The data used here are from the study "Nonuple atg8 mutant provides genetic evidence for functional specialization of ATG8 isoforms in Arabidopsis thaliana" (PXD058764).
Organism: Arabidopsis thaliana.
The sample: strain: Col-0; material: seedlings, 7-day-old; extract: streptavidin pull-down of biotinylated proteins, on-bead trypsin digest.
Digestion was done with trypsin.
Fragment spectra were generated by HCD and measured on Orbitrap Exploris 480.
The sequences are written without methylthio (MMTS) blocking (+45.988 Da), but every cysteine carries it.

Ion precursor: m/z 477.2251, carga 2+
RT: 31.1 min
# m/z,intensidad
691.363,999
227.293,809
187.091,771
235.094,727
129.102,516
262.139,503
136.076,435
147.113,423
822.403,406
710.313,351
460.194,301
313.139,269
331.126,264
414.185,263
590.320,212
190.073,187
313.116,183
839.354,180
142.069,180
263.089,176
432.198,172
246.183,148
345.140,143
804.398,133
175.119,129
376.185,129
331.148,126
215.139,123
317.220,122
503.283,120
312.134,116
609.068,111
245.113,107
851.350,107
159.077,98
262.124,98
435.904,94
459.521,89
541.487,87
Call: MMTSGEAVK, secure
Molecular formula: C38H68N10O14S2 | Monoisotopic mass: 952.4358 Da | Precursor mass error: -0.1 ppm | Explained intensity: 40% | Neutral mass: 952.436 Da
Annotation: 129.102 (y1-H2O), 147.113 (y1), 235.094 (a2), 246.183 (y2), 263.089 (b2), 317.220 (y3), 345.140 (internal-SGEA), 503.283 (y5), 590.320 (y6), 691.363 (y7), 804.398 (y8-H2O), 822.403 (y8)